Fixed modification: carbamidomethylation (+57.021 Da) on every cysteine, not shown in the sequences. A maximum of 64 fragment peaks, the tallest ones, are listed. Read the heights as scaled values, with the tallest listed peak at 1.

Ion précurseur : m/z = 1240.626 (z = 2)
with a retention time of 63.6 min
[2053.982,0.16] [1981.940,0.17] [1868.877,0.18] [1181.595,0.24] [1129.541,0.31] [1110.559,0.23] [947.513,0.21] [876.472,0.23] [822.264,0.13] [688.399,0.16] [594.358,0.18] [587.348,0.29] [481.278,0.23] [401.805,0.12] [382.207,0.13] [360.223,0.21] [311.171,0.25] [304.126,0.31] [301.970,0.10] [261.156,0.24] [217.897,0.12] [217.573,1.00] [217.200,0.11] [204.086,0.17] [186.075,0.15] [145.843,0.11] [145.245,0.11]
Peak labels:
m/z 261.156: y2
m/z 360.223: y3
m/z 587.348: y6
m/z 688.399: y7
m/z 876.472: y9
m/z 947.513: y10
m/z 1110.559: y11
m/z 1181.595: y12
m/z 1868.877: y18
m/z 1981.940: y19
m/z 311.171: b4-H2O
m/z 481.278: b6-H2O
m/z 594.358: b7-H2O
Candidates, best first:
  TVGAVALDCQGNLAYATSTGGIVNK - 90%
Modifications: only the fixed ones
Molecular formula: C105H174N30O37S
Calculated mass: 2479.2377 Da
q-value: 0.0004
Neutral mass: 2479.237 Da
Specificity: one end was not made by the enzyme

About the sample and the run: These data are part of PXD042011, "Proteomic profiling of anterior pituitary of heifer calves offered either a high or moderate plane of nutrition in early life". Organism: Bos taurus. Sample details: material: anterior pituitary; treatment: high plane of nutrition; time: 21 weeks of age. The protease here was trypsin. Acquired on Q Exactive HF with HCD.